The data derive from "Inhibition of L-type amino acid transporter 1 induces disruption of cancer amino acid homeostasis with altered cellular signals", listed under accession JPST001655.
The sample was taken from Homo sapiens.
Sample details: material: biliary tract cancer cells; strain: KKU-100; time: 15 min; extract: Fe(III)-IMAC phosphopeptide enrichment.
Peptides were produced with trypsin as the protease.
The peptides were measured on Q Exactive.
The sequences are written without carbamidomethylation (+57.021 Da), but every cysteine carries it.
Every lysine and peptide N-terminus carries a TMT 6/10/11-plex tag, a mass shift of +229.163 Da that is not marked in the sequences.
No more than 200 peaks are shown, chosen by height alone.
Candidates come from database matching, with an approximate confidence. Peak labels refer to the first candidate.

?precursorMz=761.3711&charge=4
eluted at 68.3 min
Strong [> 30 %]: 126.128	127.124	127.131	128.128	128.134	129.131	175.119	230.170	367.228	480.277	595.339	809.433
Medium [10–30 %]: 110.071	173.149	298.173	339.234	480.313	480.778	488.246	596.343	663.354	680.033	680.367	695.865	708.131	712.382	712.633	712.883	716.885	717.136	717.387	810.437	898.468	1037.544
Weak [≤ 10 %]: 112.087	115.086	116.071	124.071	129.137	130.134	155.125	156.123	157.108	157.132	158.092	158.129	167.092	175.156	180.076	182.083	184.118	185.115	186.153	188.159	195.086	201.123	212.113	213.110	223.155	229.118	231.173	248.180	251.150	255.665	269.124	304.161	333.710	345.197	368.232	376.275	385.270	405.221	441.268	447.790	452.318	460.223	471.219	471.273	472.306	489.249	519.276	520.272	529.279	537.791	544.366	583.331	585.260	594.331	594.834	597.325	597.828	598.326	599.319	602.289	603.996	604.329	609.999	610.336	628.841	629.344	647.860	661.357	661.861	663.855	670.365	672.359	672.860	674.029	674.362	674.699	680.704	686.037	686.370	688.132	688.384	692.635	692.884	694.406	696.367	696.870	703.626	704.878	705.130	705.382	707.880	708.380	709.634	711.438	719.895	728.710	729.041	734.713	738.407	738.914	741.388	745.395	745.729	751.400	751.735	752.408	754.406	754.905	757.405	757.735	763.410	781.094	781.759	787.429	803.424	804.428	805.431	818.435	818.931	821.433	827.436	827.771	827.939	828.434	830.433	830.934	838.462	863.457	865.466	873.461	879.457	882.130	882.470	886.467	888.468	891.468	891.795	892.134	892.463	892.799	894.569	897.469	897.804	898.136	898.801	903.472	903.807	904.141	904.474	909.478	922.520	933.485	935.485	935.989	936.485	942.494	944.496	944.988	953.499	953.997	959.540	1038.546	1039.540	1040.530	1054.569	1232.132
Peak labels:
- y1 +R, 175.119
- y2 +E, 304.161
- y4 +PS, 488.246
- y5 +N, 602.289
- y6 +K, 959.540
- y6++, 480.277
- y7++ +D, 537.791
- y8++ +I, 594.331
- b1 +H, 367.228
- b1++, 184.118
- b2 +L, 480.313
- b3 +D, 595.339
- b3++, 298.173
- b4 +V, 694.406
- b5 +D, 809.433
- b5++, 405.221
- b6 +L, 922.520
- b7 +D, 1037.544
- b7++, 519.276
- b8++ +R, 597.325
- b9++ +Q, 661.357
- y1-H2O, 157.108
- y1-NH3, 158.092
- y4-NH3, 471.219
- y5-NH3, 585.260
- y6-H2O++, 471.273
- y7-NH3++, 529.279
- y9-H3PO4++, 628.841
- y10-H3PO4++, 672.359
- b10-H3PO4++, 695.865
- a1, 339.234
- a2, 452.318
- int LS, 201.123
- int LD, 229.118
- int KN, 472.306
- imm(H), 110.071
- imm(R-NH3), 112.087
- intact tag, 230.170
- reporter, 126.128
- reporter, 127.124
- reporter, 127.131
- reporter, 128.128
- reporter, 128.134
- reporter, 129.131
- reporter, 129.137
- reporter, 130.134
- intact tag isotope, 231.173
- b1 isotope, 368.232
- y6++ isotope, 480.778
- y4 isotope, 489.249
- y8++ isotope, 594.834
- b3 isotope, 596.343
- b8++ isotope, 597.828
- b8++ 2nd isotope, 598.326
- y9-H3PO4++ isotope, 629.344
- b9++ isotope, 661.861
- y10-H3PO4++ isotope, 672.860
- b10-H3PO4++ isotope, 696.367
- b10-H3PO4++ 2nd isotope, 696.870
- b5 isotope, 810.437
- b7 isotope, 1038.546
- b7 2nd isotope, 1039.540
Ranked matches: {"HLDVDLDRQS(+79.97)LSS(+79.97)IDKNPSER": "leaning", "HLDVDLDRQS(+79.97)LS(+79.97)SIDKNPSER": "doubtful", "HLDVDLDRQSLS(+79.97)S(+79.97)IDKNPSER": "doubtful"}
Localization is not certain.
From protein: Brefeldin A-inhibited guanine nucleotide-exchange protein 2 (ARFGEF2, Q9Y6D5)
Position in protein: 1502-1522
Precursor neutral mass: 3041.455 Da